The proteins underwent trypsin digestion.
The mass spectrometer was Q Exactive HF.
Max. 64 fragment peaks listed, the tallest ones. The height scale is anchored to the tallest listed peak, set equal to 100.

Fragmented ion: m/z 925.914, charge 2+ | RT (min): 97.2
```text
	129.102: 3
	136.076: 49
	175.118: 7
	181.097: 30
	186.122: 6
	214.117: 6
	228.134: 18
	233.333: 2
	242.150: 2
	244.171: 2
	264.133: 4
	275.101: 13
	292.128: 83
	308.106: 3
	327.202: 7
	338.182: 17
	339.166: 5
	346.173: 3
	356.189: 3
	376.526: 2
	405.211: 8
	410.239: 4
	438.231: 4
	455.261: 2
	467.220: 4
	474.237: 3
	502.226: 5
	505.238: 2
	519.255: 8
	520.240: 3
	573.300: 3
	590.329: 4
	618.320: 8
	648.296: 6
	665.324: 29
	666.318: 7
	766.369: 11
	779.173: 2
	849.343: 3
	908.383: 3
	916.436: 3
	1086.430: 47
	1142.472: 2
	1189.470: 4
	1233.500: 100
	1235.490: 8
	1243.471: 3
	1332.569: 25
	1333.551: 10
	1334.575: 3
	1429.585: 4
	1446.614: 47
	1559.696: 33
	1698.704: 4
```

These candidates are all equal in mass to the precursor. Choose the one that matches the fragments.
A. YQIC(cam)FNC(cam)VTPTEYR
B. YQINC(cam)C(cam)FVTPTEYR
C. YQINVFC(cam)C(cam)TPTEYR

The answer is C, YQINVFC(cam)C(cam)TPTEYR. In terms of matched b and y ions, the counts are 9 for A, 11 for B and 14 for C.

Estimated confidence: secure
Peak labels:
mz,ion
175.118,y1
338.182,y2
467.220,y3
665.324,y5
766.369,y6
1086.430,y8
1233.500,y9
1332.569,y10
1446.614,y11
1559.696,y12
292.128,b2
405.211,b3
519.255,b4
618.320,b5
648.296,y5-NH3
1429.585,y11-NH3
275.101,b2-NH3
502.226,b4-NH3
264.133,a2
590.329,a5
186.122,NV-CO internal
214.117,NV internal
228.134,IN internal
242.150,QI internal
308.106,FC(cam) internal
327.202,INV internal
356.189,QIN internal
455.261,QINV internal
136.076,imm Y